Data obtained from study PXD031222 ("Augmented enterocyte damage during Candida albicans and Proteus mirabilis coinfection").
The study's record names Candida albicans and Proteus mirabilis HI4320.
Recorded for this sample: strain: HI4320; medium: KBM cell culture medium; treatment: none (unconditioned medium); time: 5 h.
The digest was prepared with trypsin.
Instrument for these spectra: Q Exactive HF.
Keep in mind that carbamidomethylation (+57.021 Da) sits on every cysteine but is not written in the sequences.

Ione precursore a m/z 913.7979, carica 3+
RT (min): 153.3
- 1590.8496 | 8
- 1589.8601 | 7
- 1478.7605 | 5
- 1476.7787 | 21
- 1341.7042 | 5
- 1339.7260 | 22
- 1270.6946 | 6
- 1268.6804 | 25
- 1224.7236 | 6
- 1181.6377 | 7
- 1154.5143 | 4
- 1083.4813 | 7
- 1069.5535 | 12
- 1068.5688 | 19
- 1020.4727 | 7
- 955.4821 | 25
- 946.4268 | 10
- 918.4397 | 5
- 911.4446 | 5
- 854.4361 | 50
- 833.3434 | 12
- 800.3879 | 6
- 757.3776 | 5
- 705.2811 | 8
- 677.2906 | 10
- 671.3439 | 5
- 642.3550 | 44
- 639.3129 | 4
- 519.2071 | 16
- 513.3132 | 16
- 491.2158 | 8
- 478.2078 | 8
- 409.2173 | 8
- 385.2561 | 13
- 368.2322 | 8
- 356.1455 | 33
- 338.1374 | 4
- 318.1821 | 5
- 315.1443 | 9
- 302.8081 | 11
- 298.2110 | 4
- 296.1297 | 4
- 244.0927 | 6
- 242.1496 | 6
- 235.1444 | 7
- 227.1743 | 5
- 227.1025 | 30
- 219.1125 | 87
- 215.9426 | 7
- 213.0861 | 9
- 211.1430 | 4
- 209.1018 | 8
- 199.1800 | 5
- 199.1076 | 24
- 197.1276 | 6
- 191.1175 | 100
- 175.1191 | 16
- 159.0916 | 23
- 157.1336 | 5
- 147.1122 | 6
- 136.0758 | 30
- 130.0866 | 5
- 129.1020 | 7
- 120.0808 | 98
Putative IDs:
1. AFVPEEYWQLHASLLTPDEQPLR [99%]
Modified residues: none | Molecular formula: C127H187N31O37 | Error: +0.5 ppm | Cleavages seen: 15 of 22 | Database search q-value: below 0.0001 | From protein: DNA topoisomerase 1 (topA, B4EW25) | Observed mass: 2738.372 Da | Order not fixed by the main ion series: A1-F2, P4-Q9, P21-L22
What each peak is: 120.0808 imm F | 136.0758 imm Y | 159.0916 imm W | 175.1191 y1 | 191.1175 a2 | 197.1276 VP internal | 199.1076 TP internal | 199.1800 LL-CO internal | 209.1018 HA internal | 211.1430 PL internal | 213.0861 PD internal | 219.1125 b2 | 227.1025 PE internal | 227.1743 LL internal | 242.1496 QL internal | 315.1443 WQ internal | 318.1821 b3 | 356.1455 PEE internal | 368.2322 y3-NH3 | 385.2561 y3 | 409.2173 LHAS internal | 478.2078 YWQ internal | 513.3132 y4 | 519.2071 PEEY internal | 642.3550 y5 | 757.3776 y6 | 833.3434 PEEYWQ internal | 854.4361 y7 | 955.4821 y8 | 1068.5688 y9 | 1181.6377 y10 | 1268.6804 y11 | 1339.7260 y12 | 1476.7787 y13 | 1589.8601 y14